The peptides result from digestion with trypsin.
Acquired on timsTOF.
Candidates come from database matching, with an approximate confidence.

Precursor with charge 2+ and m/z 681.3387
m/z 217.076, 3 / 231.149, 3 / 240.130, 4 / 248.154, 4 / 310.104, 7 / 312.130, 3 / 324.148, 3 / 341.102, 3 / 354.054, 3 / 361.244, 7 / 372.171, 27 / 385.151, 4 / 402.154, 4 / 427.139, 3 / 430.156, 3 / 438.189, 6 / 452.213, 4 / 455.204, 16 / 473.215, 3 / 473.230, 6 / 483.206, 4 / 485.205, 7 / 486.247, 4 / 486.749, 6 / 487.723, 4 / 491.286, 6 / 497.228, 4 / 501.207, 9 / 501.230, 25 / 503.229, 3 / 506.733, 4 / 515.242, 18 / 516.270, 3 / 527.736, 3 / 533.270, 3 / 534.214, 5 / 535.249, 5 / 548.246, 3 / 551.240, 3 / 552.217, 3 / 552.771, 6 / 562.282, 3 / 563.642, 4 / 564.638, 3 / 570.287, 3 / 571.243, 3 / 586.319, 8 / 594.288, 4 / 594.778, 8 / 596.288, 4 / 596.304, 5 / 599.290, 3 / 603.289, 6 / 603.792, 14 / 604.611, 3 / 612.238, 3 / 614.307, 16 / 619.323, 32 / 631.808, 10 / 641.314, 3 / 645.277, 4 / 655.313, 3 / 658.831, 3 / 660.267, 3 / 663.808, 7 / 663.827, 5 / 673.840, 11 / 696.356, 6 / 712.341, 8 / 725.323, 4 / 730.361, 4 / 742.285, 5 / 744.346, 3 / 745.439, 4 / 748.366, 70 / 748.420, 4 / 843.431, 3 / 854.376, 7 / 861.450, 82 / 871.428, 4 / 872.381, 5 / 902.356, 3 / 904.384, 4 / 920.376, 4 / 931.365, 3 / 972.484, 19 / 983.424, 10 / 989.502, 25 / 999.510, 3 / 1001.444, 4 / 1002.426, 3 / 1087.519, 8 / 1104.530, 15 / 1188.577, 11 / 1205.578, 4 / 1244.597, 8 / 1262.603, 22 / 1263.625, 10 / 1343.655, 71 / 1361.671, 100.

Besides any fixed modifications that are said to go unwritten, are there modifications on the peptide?
No, none.

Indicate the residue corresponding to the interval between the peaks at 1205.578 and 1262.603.
Between the peaks lies a gap of 57.025, matching glycine (G), for which the residue mass is 57.021.

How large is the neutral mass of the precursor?
1360.663 Da, calculated as (m/z − 1.00728) × 2.

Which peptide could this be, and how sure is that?
VGTDQLEEEITK
Estimated probability: 0.99
Next best: none

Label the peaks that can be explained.
240.130 (b3-H2O), 248.154 (y2), 361.244 (y3), 372.171 (int LEE), 473.230 (a5), 486.247 (y8-H2O++), 486.749 (y8-NH3++), 501.230 (b5), 552.771 (y9++), 586.319 (a6), 594.288 (y10-H2O++), 594.778 (y10-NH3++), 596.304 (b6-H2O), 603.289 (y10++), 614.307 (b6), 619.323 (y5), 631.808 (y11++), 730.361 (y6-H2O), 748.366 (y6), 843.431 (y7-H2O), 854.376 (b8-H2O), 861.450 (y7), 872.381 (b8), 972.484 (y8-NH3), 983.424 (b9-H2O), 989.502 (y8), 1001.444 (b9), 1087.519 (y9-NH3), 1104.530 (y9), 1188.577 (y10-NH3), 1205.578 (y10), 1244.597 (y11-H2O), 1262.603 (y11), 1361.671 (precursor)

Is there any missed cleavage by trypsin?
Zero.

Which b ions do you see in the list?
b5, b6, b8 and b9.

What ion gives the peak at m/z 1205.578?
m/z 1205.578 is due to y10, that is, the last 10 residues (TDQLEEEITK), charge 1+.